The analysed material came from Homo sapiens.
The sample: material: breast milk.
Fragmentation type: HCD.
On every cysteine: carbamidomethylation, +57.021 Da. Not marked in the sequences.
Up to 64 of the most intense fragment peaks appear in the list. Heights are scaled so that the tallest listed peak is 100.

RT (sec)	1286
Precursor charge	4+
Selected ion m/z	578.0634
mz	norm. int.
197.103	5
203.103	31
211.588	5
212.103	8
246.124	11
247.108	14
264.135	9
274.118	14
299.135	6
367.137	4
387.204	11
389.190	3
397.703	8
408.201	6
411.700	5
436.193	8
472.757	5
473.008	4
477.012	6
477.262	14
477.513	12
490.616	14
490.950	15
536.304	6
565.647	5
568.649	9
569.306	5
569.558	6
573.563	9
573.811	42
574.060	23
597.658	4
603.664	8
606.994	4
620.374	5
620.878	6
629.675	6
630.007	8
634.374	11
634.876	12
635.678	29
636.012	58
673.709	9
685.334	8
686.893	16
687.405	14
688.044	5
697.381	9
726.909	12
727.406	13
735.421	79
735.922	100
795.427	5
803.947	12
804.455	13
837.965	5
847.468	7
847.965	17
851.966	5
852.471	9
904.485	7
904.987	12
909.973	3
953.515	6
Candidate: QYLPNSHPPTVVRRPNLHPS
Estimated confidence: probable
Other candidates: none
Modifications: none; Chemical formula: C103H161N33O28; Monoisotopic mass: 2308.2189 Da; Explained intensity: 68%; Backbone bonds with an ion: 7 of 19; Observed mass: 2308.224 Da
Peak identities:
| m/z | ion |
|---|---|
| 203.103 | y(2) |
| 264.135 | a(2) |
| 274.118 | b(2)-H2O |
| 299.135 | int PNS |
| 387.204 | b(3)-H2O |
| 411.700 | b(7)-H2O 2+ |
| 436.193 | int PNSH |
| 477.012 | y(17) 4+ |
| 490.616 | y(13) 3+ |
| 490.950 | y(13) 3+ 13C |
| 536.304 | y(14) 3+ |
| 573.563 | p-H2O 4+ |
| 573.811 | p-NH3 4+ |
| 574.060 | p-NH3 4+ 13C |
| 635.678 | y(17) 3+ |
| 636.012 | y(17) 3+ 13C |
| 685.334 | b(6)-H2O |
| 686.893 | y(12) 2+ |
| 726.909 | y(13)-NH3 2+ |
| 727.406 | y(13)-NH3 2+ 13C |
| 735.421 | y(13) 2+ |
| 735.922 | y(13) 2+ 13C |
| 795.427 | y(14)-NH3 2+ |
| 803.947 | y(14) 2+ |
| 804.455 | y(14) 2+ 13C |
| 847.468 | y(15) 2+ |
| 904.485 | y(16) 2+ |
| 904.987 | y(16) 2+ 13C |